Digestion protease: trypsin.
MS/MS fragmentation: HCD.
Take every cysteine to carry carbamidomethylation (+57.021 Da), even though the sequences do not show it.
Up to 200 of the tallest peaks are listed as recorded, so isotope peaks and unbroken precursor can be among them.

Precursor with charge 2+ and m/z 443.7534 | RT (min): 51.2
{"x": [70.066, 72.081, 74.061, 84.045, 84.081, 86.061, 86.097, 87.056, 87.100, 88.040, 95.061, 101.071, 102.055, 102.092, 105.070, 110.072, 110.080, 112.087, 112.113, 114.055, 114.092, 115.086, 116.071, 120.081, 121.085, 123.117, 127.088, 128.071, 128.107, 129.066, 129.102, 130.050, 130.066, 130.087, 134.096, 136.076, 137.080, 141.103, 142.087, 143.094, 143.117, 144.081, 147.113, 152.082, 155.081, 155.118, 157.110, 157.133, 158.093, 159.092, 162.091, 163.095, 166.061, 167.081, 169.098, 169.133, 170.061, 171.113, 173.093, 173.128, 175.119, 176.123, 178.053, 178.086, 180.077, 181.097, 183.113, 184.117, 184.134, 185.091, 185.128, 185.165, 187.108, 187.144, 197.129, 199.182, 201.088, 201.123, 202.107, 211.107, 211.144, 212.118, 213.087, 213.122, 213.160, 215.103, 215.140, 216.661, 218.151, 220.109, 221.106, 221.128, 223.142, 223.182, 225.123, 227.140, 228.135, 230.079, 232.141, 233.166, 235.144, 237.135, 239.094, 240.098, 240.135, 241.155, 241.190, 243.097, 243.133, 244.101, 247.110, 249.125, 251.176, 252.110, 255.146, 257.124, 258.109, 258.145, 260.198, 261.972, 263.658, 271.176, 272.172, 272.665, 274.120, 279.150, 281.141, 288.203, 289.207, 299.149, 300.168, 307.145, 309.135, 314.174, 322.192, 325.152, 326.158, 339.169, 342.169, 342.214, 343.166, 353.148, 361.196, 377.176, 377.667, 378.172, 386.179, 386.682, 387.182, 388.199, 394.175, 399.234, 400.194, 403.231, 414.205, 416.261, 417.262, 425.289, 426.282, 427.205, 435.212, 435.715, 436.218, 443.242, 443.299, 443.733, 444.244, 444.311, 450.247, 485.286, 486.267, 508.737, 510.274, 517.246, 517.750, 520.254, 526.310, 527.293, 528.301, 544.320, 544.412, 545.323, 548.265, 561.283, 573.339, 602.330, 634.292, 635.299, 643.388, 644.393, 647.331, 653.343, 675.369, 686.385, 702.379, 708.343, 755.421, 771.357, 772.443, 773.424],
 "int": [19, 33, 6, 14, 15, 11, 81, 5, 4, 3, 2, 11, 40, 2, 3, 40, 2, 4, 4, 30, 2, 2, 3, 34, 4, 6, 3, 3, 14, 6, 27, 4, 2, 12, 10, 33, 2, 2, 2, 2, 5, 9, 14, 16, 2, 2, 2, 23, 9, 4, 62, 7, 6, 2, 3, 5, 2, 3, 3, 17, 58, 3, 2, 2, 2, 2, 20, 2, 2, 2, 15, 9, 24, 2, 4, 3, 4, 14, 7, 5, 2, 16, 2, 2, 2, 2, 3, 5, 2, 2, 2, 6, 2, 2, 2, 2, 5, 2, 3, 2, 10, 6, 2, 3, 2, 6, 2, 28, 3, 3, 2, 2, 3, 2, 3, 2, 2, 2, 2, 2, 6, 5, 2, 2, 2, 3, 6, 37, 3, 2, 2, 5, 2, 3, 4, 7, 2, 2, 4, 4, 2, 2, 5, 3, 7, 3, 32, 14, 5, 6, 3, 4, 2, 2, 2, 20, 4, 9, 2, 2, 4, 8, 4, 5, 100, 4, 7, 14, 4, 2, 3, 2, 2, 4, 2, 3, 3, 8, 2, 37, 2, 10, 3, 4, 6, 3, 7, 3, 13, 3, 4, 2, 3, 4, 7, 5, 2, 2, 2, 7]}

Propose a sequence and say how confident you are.
LAEGLDIR - 0.98

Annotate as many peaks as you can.
84.045,imm(E-H2O)
86.097,imm(L/I)
87.100,imm(L/I) iso1
88.040,imm(D)
102.055,imm(E)
112.087,imm(R-NH3)
157.110,y1-H2O+
157.133,a2+
158.093,y1-NH3+
175.119,y1+
176.123,y1+ iso1
185.128,b2+
240.098,int AEG-H2O
258.109,int AEG
271.176,y2-NH3+
288.203,y2+
289.207,y2+ iso1
314.174,b3+
403.231,y3+
573.339,y5+
702.379,y6+
773.424,y7+